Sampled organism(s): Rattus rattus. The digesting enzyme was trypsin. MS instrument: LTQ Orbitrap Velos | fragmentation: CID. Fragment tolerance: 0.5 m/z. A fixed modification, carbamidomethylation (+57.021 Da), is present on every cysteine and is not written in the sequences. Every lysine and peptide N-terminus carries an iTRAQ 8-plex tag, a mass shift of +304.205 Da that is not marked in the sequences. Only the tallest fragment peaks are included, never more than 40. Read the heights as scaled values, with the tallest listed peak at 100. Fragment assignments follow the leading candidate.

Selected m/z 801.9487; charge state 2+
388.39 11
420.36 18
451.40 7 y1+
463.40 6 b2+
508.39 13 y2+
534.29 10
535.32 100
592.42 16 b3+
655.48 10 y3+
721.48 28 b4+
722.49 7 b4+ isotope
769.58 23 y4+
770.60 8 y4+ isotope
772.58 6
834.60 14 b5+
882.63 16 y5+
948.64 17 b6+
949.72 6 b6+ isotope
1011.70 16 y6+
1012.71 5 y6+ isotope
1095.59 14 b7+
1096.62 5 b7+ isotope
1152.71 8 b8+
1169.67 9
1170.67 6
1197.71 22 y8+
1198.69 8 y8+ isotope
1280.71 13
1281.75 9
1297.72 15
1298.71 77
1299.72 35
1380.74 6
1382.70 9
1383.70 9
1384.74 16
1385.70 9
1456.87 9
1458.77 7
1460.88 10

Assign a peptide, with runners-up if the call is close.
  TGEEINFGK	secure

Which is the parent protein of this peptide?
Double-strand break repair protein MRE11 (Mre11, Q9JIM0, Rattus norvegicus), residues 408 to 416.